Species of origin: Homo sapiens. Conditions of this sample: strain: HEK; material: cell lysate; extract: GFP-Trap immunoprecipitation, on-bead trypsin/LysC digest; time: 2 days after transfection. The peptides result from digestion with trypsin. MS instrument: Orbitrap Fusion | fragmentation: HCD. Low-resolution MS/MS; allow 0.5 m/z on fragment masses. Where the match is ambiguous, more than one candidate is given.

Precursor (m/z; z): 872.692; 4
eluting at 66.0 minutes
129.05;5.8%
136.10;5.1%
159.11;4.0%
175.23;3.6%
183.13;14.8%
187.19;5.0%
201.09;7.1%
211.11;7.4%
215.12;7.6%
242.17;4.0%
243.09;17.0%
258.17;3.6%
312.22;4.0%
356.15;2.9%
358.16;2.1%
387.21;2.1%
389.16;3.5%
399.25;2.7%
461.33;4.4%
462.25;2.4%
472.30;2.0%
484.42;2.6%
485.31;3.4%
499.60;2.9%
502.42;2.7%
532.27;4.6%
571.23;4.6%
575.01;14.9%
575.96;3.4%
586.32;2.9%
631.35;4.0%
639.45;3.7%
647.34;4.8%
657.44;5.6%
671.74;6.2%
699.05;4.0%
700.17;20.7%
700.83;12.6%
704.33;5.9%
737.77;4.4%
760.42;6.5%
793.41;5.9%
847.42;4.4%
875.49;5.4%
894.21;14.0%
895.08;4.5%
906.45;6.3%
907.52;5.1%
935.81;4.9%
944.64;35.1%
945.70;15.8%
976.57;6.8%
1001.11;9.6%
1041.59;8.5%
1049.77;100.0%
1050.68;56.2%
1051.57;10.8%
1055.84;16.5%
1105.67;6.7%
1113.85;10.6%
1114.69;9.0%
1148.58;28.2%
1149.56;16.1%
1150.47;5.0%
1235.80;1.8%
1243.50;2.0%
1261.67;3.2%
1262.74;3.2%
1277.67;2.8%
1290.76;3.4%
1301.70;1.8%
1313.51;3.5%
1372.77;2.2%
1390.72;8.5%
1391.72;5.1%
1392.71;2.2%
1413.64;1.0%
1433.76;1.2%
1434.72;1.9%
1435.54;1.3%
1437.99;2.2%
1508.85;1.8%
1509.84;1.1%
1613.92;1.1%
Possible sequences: {"LEIKYIDSADLEPITSQEEPVRYHEAWQK": 0.99}
Explained intensity: 53%; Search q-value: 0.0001; Protein match: CTP synthase 1 (CTPS1, P17812); Position in protein: 332-360; Organism: Homo sapiens; Neutral mass: 3486.739 Da; Residues the ladder does not order: L1-E2, S8-D10, S16-E19, P20-E25, W27-K29
Assignments:
136.10,imm. Y
159.11,imm. W
215.12,a2+
243.09,b2+
258.17,y2-NH3+
356.15,b3+
461.33,y3+
484.42,b4+
532.27,y4+
575.01,b10++
631.35,b11++
647.34,b5+
657.44,y10++
700.17,y17+++
760.42,b6+
875.49,b7+
894.21,y14++
944.64,y15++
1001.11,y16++
1049.77,y17++
1113.85,y18++
1148.58,b10+
1149.56,b10+ iso1
1261.67,b11+
1262.74,b11+ iso1
1313.51,y10+
1372.77,b12-H2O+
1390.72,b12+
1391.72,b12+ iso1